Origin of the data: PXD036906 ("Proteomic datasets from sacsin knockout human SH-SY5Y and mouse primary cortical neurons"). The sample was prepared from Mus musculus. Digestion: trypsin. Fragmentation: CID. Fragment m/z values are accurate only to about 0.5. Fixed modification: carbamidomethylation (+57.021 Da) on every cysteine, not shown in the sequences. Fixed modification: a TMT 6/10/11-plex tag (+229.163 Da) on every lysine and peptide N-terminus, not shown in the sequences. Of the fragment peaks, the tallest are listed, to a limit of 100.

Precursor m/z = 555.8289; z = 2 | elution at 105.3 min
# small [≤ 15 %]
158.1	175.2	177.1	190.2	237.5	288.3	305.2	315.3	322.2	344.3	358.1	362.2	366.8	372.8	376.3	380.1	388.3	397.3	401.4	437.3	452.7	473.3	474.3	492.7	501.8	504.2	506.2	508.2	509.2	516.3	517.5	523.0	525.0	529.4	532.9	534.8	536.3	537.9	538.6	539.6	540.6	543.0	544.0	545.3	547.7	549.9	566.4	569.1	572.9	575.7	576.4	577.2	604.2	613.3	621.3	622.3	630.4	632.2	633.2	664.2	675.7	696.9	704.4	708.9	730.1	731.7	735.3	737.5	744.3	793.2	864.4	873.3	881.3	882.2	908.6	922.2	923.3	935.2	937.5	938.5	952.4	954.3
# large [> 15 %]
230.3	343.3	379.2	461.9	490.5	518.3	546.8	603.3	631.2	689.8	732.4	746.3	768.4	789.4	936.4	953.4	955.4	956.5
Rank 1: LFLEGFR
Posterior probability: 99%
Modified residues: only the fixed ones; Molecular formula: C51[13C]4H84N11[15N]O12; Monoisotopic mass: 1109.6436 Da; Share of listed intensity explained: 44%; Bonds covered: 6 of 6; Observed mass: 1109.643 Da
Assignments: [(175.2, "y1 +R"), (379.2, "y3 +GF"), (508.2, "y4 +E"), (621.3, "y5 +L"), (768.4, "y6 +F"), (343.3, "b1 +L"), (490.5, "b2 +F"), (732.4, "b4 +LE"), (789.4, "b5 +G"), (936.4, "b6 +F"), (305.2, "y2-17"), (362.2, "y3-17"), (315.3, "a1"), (908.6, "a6"), (603.3, "b3 or y5-18"), (546.8, "precursor-18^2"), (380.1, "y3 isotope"), (509.2, "y4 isotope"), (622.3, "y5 isotope"), (937.5, "b6 isotope")]